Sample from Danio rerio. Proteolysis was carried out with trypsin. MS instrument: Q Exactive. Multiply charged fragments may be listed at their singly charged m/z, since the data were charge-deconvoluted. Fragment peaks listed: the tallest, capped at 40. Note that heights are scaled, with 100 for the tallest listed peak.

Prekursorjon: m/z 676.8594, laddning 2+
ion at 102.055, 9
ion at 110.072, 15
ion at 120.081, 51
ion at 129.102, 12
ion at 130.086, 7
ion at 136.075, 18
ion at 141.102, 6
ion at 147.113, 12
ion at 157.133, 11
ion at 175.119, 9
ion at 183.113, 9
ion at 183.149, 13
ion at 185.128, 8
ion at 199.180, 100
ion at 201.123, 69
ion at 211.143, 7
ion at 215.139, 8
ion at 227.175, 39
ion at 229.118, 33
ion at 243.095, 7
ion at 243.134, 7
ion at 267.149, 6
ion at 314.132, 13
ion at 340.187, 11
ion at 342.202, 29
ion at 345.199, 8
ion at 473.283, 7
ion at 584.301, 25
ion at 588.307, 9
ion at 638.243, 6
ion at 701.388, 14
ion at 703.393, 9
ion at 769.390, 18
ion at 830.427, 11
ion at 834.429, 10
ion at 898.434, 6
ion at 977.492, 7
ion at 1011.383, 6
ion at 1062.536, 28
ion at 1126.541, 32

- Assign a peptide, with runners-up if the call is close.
  IIDLETFNM(+15.99)LK
Estimated confidence: 0.99
Not ruled out: -

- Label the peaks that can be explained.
  y1 (147.113); y6 (769.390); y7 (898.434); y9 (1126.541); b2 (227.175); b3 (342.202); y1-H2O (129.102); y1-NH3 (130.086); y7-CH4SO (834.429); a2 (199.180); internal ID-CO (201.123); internal LE-CO (215.139); internal ID (229.118); internal LE (243.134); imm E (102.055); imm F (120.081)

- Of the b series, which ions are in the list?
  b2 and b3.

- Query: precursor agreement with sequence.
  Taking 676.8601 as the calculated m/z, the error equals -1.1 ppm.